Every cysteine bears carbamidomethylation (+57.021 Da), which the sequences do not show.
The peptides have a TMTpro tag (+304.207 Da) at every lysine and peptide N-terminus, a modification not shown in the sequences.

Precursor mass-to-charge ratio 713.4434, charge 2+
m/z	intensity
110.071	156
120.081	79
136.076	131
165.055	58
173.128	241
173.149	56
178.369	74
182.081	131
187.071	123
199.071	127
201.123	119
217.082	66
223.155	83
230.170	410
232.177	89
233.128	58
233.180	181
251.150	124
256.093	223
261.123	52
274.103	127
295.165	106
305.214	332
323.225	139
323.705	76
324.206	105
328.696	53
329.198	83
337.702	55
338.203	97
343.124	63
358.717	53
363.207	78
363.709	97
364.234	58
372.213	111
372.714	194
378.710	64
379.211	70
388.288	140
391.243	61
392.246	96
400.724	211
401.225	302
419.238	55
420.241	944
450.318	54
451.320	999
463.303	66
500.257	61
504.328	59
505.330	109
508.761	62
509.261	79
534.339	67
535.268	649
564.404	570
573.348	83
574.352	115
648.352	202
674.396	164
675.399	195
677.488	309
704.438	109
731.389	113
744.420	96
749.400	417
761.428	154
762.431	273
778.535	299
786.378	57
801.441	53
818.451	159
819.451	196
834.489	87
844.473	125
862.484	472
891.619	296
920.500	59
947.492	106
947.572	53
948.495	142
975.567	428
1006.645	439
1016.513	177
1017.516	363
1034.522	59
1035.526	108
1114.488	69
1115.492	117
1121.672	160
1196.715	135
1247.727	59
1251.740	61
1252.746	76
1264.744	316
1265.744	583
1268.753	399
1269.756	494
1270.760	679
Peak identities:
451.320  y1 +K
564.404  y2 +L
677.488  y3 +L
778.535  y4 +T
891.619  y5 +I
1006.645  y6 +D
420.241  b1 +N(+0.98)
535.268  b2 +D
648.352  b3 +I
749.400  b4 +T
862.484  b5 +L
975.567  b6 +L
731.389  b4-H2O
844.473  b5-H2O
392.246  a1
834.489  a5
947.572  a6
704.438  precursor-H2O^2+
305.214  cleaved tag
What it could be:
1. N(+0.98)DITLLK 75%
2. N(+0.98)DLTLLK 20%
Neutral mass: 1424.872 Da

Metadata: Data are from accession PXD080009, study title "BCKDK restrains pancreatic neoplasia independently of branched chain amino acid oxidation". The sample was sourced from Mus musculus. Protease used: trypsin. Instrument used: Orbitrap Fusion Lumos. Fragmentation used: HCD.